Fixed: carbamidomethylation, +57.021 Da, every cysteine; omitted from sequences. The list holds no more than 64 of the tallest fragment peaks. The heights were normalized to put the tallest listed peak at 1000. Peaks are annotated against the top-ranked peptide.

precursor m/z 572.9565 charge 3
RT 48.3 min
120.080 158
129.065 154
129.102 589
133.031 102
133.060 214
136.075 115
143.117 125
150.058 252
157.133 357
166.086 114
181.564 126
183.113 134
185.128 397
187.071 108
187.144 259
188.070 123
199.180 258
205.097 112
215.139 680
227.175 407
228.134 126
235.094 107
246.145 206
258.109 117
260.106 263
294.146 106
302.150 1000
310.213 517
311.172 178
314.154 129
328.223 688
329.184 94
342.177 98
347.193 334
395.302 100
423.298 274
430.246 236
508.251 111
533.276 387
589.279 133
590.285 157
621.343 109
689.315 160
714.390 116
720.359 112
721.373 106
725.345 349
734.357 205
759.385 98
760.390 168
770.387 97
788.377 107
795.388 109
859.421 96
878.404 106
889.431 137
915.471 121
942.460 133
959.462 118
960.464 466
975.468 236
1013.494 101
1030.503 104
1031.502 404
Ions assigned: y1 205.097, y2 302.150, y3 430.246, y5²⁺ 329.184, y6 714.390, y9 915.471, b2 129.065, b3 258.109, b7 689.315, b9 859.421, y14-H2O²⁺ 721.373
Rank 1: AGESSKELGSGGNIKPW
Confidence in the match: 0.99
Competing matches: -
Formula: C74H117N21O26 | Monoisotopic mass: 1715.8479 Da | Intensity explained: 17% | Cleavages seen: 10 of 16 | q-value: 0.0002 | Species: Homo sapiens | Neutral mass: 1715.848 Da | Order not fixed by the main ion series: A1-G2, S4-E7, S10-G11, N13-I14

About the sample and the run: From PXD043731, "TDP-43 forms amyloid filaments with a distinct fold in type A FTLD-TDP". The sample was prepared from Homo sapiens. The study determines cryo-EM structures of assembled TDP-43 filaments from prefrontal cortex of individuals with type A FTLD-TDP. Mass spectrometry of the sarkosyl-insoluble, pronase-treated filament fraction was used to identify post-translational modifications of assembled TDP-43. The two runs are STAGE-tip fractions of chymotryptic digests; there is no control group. The enzyme used for digestion was chymotrypsin. Instrument: Orbitrap Eclipse, HCD.